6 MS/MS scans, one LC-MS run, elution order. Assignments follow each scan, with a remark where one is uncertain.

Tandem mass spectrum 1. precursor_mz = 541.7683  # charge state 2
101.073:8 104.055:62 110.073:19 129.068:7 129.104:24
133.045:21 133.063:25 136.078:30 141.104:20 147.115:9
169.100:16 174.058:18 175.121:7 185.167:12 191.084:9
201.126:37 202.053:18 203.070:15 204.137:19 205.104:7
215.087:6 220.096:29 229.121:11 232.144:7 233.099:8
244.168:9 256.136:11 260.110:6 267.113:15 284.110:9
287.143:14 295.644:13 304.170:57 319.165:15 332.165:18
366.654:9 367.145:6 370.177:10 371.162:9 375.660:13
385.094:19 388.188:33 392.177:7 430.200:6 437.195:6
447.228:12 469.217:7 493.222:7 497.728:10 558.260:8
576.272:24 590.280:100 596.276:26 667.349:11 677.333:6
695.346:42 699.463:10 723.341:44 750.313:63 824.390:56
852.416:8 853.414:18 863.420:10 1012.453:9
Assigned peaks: y1 = 133.063, y2 = 220.096, y4 = 388.188, b2 = 267.113, b5 = 596.276, b6 = 695.346, y2-NH3 = 203.070, y4-H2O = 370.177, y4-NH3 = 371.162, b6-H2O = 677.333, a6 = 667.349, immonium H = 110.073
Possible peptides:
* HESLEVPASN (confident)
Theoretical neutral mass: 1081.5040 Da
Protein: Small ribosomal subunit protein uS8 (rpsH, A0A1D2LJB2)
Termini: one end was not made by the enzyme
Stretches of unproven order: H1-E2, S3-E5, P7-A8

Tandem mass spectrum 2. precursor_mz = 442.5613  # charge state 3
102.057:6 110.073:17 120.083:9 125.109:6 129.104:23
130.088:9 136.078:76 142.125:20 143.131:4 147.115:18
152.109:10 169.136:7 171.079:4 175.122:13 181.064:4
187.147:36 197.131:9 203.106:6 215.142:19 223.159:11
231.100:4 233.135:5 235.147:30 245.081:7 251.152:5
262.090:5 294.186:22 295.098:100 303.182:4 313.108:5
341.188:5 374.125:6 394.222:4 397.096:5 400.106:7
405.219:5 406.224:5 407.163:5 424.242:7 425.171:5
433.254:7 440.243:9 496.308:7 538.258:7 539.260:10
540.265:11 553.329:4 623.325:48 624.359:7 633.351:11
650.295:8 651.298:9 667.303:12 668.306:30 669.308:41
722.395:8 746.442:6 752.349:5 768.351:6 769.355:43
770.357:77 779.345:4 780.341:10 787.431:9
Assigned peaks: y1 = 175.122, y2 = 303.182, y3 = 440.243, y4 = 553.329, y6 = 787.431, y6++ = 394.222, immonium H = 110.073, immonium Y = 136.078
Possible peptides:
* YNM(+15.99)IYAIHQR with an M+1 precursor (probable)
Theoretical neutral mass: 1323.6394 Da
Protein: DUF2479 domain-containing protein (CNY62_01455, A0A1D2L706)
Stretches of unproven order: Y1-I4, Y5-A6

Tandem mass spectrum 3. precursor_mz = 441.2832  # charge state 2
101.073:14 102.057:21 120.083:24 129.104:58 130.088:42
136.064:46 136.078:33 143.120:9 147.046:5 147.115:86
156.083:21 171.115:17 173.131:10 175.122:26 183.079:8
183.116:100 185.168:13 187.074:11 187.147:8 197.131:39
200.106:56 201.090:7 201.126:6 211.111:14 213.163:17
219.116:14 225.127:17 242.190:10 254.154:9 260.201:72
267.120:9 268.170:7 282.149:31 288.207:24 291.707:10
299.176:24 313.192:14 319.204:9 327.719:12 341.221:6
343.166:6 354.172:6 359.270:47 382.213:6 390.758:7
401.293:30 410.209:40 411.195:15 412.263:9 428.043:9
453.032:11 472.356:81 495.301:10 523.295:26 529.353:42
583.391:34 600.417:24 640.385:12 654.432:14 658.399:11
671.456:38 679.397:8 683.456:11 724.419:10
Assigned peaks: y1 = 147.115, y2 = 260.201, y3 = 359.270, y4 = 472.356, y5 = 600.417, y6 = 671.456, b2 = 211.111, b3 = 282.149, b4 = 410.209, b5 = 523.295, y1-H2O = 129.104, y1-NH3 = 130.088, y2-H2O = 242.190, y5-NH3 = 583.391, y6-NH3 = 654.432, y6-NH3++ = 327.719, a2 = 183.116, a3 = 254.154, a4 = 382.213, a5 = 495.301, internal-VA-CO = 143.120, internal-VA = 171.115, internal-IV-CO = 185.168, internal-AQ = 200.106, internal-IV = 213.163, internal-VAQ = 299.176, internal-AQI = 313.192, internal-QIV = 341.221, internal-VAQI = 412.263, immonium Q = 101.073, immonium E = 102.057
Possible peptides:
* (-18.01)-EVAQIVLK (likely)

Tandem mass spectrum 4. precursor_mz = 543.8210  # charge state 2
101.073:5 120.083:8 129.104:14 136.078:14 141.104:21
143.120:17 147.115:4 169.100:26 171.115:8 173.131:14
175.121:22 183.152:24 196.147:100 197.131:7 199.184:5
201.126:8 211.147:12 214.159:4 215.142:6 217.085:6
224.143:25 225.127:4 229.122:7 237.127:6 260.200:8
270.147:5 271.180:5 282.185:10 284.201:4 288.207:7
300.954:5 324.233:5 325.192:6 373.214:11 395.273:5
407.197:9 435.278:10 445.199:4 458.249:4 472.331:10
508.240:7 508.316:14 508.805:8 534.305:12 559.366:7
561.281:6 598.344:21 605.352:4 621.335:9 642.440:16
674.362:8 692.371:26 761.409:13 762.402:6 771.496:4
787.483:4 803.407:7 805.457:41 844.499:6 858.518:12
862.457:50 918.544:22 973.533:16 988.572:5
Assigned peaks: y1 = 147.115, y3 = 407.197, y5 = 621.335, y6 = 692.371, y7 = 805.457, y8 = 918.544, b2 = 169.100, b3 = 282.185, b4 = 395.273, y1-H2O = 129.104, y6-H2O = 674.362, a2 = 141.104, internal-PIL = 324.233, immonium Y = 136.078
Possible peptides:
* APILALTYN(-17.03)K (likely)

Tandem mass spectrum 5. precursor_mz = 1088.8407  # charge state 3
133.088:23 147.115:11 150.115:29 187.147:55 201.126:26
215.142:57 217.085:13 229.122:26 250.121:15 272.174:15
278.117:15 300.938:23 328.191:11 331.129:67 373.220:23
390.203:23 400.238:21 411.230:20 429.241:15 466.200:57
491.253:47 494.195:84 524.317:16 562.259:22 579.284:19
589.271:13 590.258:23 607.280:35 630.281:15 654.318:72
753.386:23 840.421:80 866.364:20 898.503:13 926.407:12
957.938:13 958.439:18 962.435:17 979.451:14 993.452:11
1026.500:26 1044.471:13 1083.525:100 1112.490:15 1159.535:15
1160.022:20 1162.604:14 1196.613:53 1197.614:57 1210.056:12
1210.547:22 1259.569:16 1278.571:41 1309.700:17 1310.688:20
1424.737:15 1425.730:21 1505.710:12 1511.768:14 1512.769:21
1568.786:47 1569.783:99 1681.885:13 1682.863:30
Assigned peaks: y2 = 272.174, y3 = 400.238, y7 = 926.407, y8 = 1112.490, y9++ = 630.281, y16++ = 957.938, y17++ = 993.452, y20++ = 1159.535, y21++ = 1210.056, b2 = 215.142, b11-H2O = 1259.569, a2 = 187.147, y16++ iso1 = 958.439, y21++ iso1 = 1210.547
Possible peptides:
* TLLSDWQTGM(+15.99)QAGGGWNALFWC(+57.02)NHDQPR with an M+2 precursor (likely)
* TLLSDWQTGM(+15.99)Q(+0.98)AGGGWNALFWC(+57.02)NHDQPR with an M+1 precursor (unlikely)
* TLLSDWQ(+0.98)TGM(+15.99)QAGGGWNALFWC(+57.02)NHDQPR with an M+1 precursor (unlikely)
The extra dalton could be deamidation or an isotope peak.
Protein: Alpha,alpha-phosphotrehalase (treC, A0A1D2LT62)

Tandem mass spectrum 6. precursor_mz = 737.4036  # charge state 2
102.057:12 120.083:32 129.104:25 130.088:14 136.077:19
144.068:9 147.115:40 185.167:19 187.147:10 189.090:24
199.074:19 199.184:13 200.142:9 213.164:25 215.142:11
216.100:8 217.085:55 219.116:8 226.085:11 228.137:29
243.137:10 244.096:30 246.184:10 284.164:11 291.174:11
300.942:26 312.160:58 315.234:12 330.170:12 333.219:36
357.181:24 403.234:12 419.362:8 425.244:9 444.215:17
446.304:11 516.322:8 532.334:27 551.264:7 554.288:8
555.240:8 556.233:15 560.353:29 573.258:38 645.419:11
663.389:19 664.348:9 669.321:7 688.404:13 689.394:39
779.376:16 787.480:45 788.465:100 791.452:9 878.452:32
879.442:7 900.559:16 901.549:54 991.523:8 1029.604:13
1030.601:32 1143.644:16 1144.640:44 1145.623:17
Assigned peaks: y1 = 147.115, y2 = 246.184, y3 = 333.219, y4 = 446.304, y5 = 560.353, y6 = 689.394, y7 = 788.465, y8 = 901.549, y9 = 1030.601, y10 = 1144.640, b2 = 217.085, b3 = 330.170, b4 = 444.215, b5 = 573.258, y1-H2O = 129.104, y1-NH3 = 130.088, b2-H2O = 199.074, b3-H2O = 312.160, b5-NH3 = 556.233, b6-NH3 = 669.321, a2 = 189.090, internal-IV-CO = 185.167, internal-TL-CO = 187.147, internal-LN-CO = 200.142, internal-IV = 213.164, internal-TL = 215.142, internal-NE-CO = 216.100, internal-NE-H2O = 226.085, internal-LN = 228.137, internal-EI = 243.137, internal-NE = 244.096, internal-LNE = 357.181, immonium E = 102.057
Possible peptides:
* DTLNEIVQ(+0.98)NLSVK (probable)
* DTLNEIVQN(+0.98)LSVK (unlikely)
Too few site-determining ions to place the modification firmly.
Theoretical neutral mass: 1472.7722 Da
Protein: Chaperone protein DnaK (dnaK, A0A1D2KP24)
Stretches of unproven order: D1-T2

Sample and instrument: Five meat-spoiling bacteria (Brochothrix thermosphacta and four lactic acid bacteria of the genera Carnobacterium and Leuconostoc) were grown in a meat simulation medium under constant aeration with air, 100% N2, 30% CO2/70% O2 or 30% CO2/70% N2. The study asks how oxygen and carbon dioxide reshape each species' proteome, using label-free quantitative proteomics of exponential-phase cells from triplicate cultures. Sample details: material: bacterial cells; medium: meat simulation medium; time: exponential growth phase. The protease here was trypsin. Acquisition: HCD on Q Exactive HF-X.